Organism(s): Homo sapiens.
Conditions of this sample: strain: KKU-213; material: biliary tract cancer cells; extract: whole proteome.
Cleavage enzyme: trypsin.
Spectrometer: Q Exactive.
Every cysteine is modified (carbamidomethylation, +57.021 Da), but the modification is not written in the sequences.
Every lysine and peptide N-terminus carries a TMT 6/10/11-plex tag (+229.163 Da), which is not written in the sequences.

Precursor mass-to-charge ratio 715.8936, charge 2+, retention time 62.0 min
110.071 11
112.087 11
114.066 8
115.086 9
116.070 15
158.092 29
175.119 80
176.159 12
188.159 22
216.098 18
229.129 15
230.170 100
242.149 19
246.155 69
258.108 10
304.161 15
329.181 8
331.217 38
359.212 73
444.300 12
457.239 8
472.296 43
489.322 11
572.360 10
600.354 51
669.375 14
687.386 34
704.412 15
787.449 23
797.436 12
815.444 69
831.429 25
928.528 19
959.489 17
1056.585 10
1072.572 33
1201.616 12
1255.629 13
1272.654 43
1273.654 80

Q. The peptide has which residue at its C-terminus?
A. Arginine, written R.

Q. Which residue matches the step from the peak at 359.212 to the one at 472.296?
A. The observed gap, 113.084, agrees with the residue mass of leucine or isoleucine (L/I), 113.084.

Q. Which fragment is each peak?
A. 230.170 = whole tag; 175.119 = y1; 359.212 = b1; 246.155 = y2; 815.444 = b5; 600.354 = b3; 472.296 = b2; 331.217 = a1; 687.386 = b4; 1072.572 = y9; 158.092 = y1-NH3; 831.429 = y7; 787.449 = a5; 928.528 = b6; 242.149 = internal LQ; 216.098 = internal QS; 959.489 = y8; 229.129 = y2-NH3; 669.375 = b4-H2O; 444.300 = a2; 797.436 = b5-H2O; 112.087 = imm R-NH3; 572.360 = a3; 258.108 = internal QE; 1056.585 = b7; 329.181 = internal LQS; 457.239 = internal LQSQ

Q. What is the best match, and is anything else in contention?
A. ELQSQIQEAR [confident]

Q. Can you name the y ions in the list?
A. y1, y2, y7, y8 and y9.

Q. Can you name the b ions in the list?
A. b1, b2, b3, b4, b5, b6 and b7.

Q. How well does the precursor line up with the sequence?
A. The calculated value is m/z 715.8937, and the resulting error is -0.1 ppm.

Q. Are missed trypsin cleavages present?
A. It has none.